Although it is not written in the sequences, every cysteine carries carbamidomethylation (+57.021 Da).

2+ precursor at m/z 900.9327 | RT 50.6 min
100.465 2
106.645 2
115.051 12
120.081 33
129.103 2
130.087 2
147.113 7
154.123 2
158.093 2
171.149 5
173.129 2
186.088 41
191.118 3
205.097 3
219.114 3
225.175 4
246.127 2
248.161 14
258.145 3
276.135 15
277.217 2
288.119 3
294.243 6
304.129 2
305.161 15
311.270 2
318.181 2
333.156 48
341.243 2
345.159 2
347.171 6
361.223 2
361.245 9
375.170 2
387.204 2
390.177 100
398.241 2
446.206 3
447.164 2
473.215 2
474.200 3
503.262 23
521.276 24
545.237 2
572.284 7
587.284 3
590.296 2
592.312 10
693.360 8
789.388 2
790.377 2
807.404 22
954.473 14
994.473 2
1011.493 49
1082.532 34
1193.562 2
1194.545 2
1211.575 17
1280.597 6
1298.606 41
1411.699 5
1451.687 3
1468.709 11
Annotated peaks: y1 at 147.11, y2 at 248.16, y3 at 361.25, y4 at 521.28, y5 at 592.31, y6 at 693.36, y7 at 807.40, y8 at 954.47, y9 at 1011.49, y10 at 1082.53, y11 at 1211.58, y12 at 1298.61, y13 at 1411.70, y14 at 1468.71, b1 at 115.05, b2 at 186.09, b3 at 333.16, b4 at 390.18, b5 at 503.26, b6 at 590.30, b8 at 790.38, b10 at 994.47, b13 at 1280.60, y1-18 at 129.10, y1-17 at 130.09, y7-18 at 789.39, y11-18 at 1193.56, y11-17 at 1194.55, y14-17 at 1451.69, b6-18 at 572.28, a2 at 158.09, a3 at 305.16, internal-AF-28 at 191.12, internal-FG at 205.10, internal-AF at 219.11, internal-GLS at 258.15, internal-AFG at 276.14, internal-SEA at 288.12, internal-FGL at 318.18, internal-ACL at 345.16, internal-CLT at 375.17, internal-TACL at 446.21, internal-NTAC at 447.16, imm(F) at 120.08
What it could be:
#1 (carb)-AAFGLSEAGFNTACLTK, probability 90%
PTMs: carbamylation on the N-terminus
Precursor error: -0.2 ppm
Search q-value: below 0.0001
Source protein: Succinate dehydrogenase [ubiquinone] flavoprotein subunit, mitochondrial (Sdha, Q8K2B3)
Species: Mus musculus

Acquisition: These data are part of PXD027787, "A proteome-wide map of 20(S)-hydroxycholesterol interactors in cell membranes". The sample is from Mus musculus. Biotinylated probe pulldowns from NIH3T3 cell lysates; on-bead reduction, alkylation and trypsin digestion; C18 stage-tip desalting; TMT6/TMT10 labelling or label-free; Orbitrap Eclipse with real-time search and Q Exactive HF. Experimental condition: strain: NIH3T3; material: cell lysate; extract: biotinylated 20(S)-hydroxycholesterol probe pulldown. Digestion of the proteins employed trypsin. Which fragmentation method? HCD.